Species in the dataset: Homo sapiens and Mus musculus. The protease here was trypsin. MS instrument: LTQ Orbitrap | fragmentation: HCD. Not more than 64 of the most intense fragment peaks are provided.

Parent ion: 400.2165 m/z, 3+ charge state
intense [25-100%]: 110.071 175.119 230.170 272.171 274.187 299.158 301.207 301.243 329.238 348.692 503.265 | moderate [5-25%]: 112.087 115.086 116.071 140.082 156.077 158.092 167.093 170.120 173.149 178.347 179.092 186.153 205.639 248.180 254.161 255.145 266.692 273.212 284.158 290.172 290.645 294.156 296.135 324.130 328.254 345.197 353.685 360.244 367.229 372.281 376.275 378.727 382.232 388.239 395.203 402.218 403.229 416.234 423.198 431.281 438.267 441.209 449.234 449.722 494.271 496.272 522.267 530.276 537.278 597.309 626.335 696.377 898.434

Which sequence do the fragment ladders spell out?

The neutral mass of the precursor (m/z 400.2165, 3+) is 1197.628 Da.

The y ladder begins at 19.018 (water plus a proton) and is read from the C-terminus:
y1 175.119: +156.101 = R
y2 274.187: +99.068 = V
y3 403.229: +129.042 = E
y4 597.309: +194.080 = H(+57.02)
y5 696.377: +99.068 = V
y7 898.434: +202.057 = tentatively D + S, order unknown
The whole peptide (MH+) lies 300.20 above the last y ion, matching A with the terminal +229.16

b series, reading in from the N-terminus, initial value a proton (1.007):
b1 301.207: +300.200 = A with the terminal +229.16
b2 388.239: +87.032 = S
b3 503.265: +115.026 = D

We match the spectrum to (+229.16)-ASDVH(+57.02)EVR, calculated mass 1197.630 Da.

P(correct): 90%
Fragment annotation:
- 110.07: imm H
- 112.09: imm R-NH3
- 158.09: y1-NH3
- 175.12: y1
- 230.17: tag ion
- 273.21: a1
- 274.19: y2
- 290.65: y4-NH3 2+
- 294.16: int. VH(+57.02)
- 296.14: int. H(+57.02)E-CO
- 299.16: y4 2+
- 301.21: b1
- 324.13: int. H(+57.02)E
- 348.69: y5 2+
- 360.24: a2
- 388.24: b2
- 403.23: y3
- 423.20: int. VH(+57.02)E
- 441.21: y7-NH3 2+
- 449.72: y7 2+
- 503.27: b3
- 522.27: int. VH(+57.02)EV
- 597.31: y4
- 696.38: y5
- 898.43: y7